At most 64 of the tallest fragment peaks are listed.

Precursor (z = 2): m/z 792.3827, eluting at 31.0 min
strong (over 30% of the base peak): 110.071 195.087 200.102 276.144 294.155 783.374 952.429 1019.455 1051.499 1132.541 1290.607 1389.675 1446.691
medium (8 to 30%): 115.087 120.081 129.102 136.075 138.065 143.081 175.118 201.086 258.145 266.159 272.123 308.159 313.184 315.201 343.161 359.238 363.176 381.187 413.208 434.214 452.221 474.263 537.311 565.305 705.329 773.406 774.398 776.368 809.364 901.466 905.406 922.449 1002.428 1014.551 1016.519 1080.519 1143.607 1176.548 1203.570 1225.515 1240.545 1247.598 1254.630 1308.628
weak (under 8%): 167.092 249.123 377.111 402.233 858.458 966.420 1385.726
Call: HGVSAINEAAC(cam)DIAR
How sure: very strong, 99%
Modifications: carbamidomethylation on C11
Elemental formula: C64H106N22O23S
Error: -0.8 ppm
Matched intensity: 70%
Backbone bonds with an ion: 12 of 14
Cleavage: one end was not made by the enzyme
Fragment assignments:
mz,ion
1290.61,y12
110.07,imm. H
195.09,b2
1019.46,y9
294.16,b3
1446.69,y14
1132.54,y10
783.37,p-H2O++
1389.68,y13
276.14,b3-H2O
452.22,b5
1203.57,y11
776.37,y7
143.08,int(AA)
359.24,y3
272.12,int(EAA)
175.12,y1
905.41,y8
565.31,b6
434.21,b5-H2O
363.18,b4-H2O
1225.52,b12
537.31,a6
705.33,y6
201.09,int(EA)
381.19,b4
115.09,int(AA-CO)
1002.43,y9-NH3
474.26,y4
266.16,a3
258.15,int(VSA)
167.09,a2

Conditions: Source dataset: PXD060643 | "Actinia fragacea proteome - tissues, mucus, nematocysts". This one is from Actinia fragacea. Recorded for this sample: extract: SDT buffer protein extract, trypsin digest. Proteins were digested with trypsin. Measured on Q Exactive HF.